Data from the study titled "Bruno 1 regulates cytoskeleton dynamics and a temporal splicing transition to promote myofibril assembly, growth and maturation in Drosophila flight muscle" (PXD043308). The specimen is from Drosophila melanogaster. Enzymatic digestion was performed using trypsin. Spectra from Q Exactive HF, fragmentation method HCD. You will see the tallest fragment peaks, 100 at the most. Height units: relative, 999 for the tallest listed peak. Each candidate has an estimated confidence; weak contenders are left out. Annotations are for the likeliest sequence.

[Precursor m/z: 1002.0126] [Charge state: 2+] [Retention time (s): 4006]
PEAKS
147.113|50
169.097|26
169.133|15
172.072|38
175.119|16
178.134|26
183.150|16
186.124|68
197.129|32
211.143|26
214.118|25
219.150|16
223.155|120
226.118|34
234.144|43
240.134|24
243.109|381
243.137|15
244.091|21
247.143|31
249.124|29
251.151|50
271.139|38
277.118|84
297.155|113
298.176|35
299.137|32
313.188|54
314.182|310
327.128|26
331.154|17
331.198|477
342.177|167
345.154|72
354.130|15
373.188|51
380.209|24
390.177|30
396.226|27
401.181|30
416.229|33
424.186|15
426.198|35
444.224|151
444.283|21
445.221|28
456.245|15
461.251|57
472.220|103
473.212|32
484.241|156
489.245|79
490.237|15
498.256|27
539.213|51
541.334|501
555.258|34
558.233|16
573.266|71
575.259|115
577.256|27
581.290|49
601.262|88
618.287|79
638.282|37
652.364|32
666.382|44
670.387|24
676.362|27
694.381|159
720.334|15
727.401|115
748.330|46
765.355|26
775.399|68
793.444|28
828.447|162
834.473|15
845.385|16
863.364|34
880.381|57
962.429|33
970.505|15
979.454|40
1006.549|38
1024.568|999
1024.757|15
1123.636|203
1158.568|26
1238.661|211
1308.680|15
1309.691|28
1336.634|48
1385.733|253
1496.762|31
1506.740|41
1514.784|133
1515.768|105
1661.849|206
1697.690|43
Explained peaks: {"147.113": "y1", "169.133": "int. VP-CO", "172.072": "int. GN", "183.150": "int. PL-CO", "186.124": "int. NV-CO", "197.129": "int. VP", "211.143": "int. PL", "214.118": "int. NV", "219.150": "int. VF-CO", "234.144": "y2", "243.109": "b3", "247.143": "int. VF", "249.124": "int. FE-CO", "271.139": "int. GNV", "277.118": "int. FE", "298.176": "int. PVT", "313.188": "y3-H2O", "314.182": "a4", "331.198": "y3", "342.177": "b4", "424.186": "int. FEF", "444.283": "y4", "461.251": "a5", "472.220": "b5-NH3", "484.241": "int. PVTGE", "489.245": "b5", "539.213": "int. FEFD", "541.334": "y5", "581.290": "int. PVTGEP", "601.262": "b6-NH3", "618.287": "b6", "652.364": "y6-H2O", "727.401": "y7", "748.330": "b7-NH3", "765.355": "b7", "828.447": "y8", "863.364": "b8-NH3", "880.381": "b8", "962.429": "b9-NH3", "979.454": "b9", "1006.549": "y10-H2O", "1024.568": "y10", "1123.636": "y11", "1238.661": "y12", "1385.733": "y13", "1496.762": "y14-H2O", "1514.784": "y14", "1661.849": "y15"}
Best match: AGNVFEFDVPVTGEPLPSK
Posterior probability: 99%
Close rivals: n/a
Precursor error: +2.9 ppm
Cleavages seen: 14 of 18
From protein: Bent, isoform F (bt, D1YSG0)
Position in protein: 5290-5308